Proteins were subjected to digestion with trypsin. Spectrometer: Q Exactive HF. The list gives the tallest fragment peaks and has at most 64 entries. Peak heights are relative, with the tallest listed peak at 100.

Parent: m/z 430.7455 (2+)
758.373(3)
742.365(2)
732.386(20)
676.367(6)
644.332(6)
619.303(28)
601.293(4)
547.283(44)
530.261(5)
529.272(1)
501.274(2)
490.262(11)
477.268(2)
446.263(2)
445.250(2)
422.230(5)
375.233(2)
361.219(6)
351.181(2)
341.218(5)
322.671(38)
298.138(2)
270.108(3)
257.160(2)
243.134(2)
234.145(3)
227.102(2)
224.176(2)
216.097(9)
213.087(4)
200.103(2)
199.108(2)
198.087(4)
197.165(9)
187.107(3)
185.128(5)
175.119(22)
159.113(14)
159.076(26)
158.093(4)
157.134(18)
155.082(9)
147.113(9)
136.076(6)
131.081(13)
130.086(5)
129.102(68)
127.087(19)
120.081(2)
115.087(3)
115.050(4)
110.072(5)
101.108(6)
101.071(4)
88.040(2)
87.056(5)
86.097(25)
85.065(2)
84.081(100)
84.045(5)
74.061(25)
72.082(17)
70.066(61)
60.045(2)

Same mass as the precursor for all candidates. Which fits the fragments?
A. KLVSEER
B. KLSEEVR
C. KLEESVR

Which one? C, KLEESVR.

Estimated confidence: almost certain
Fragment annotation: y1 175.119, y3 361.219, y4 490.262, y5 619.303, y6 732.386, y1-NH3 158.093, y2-NH3 257.160, y5-H2O 601.293, b2-H2O 224.176, a1 101.108, parent-NH3^2 422.230, imm(S) 60.045, imm(V) 72.082, imm(E-H2O) 84.045, imm(K-NH3) 84.081, imm(L/I) 86.097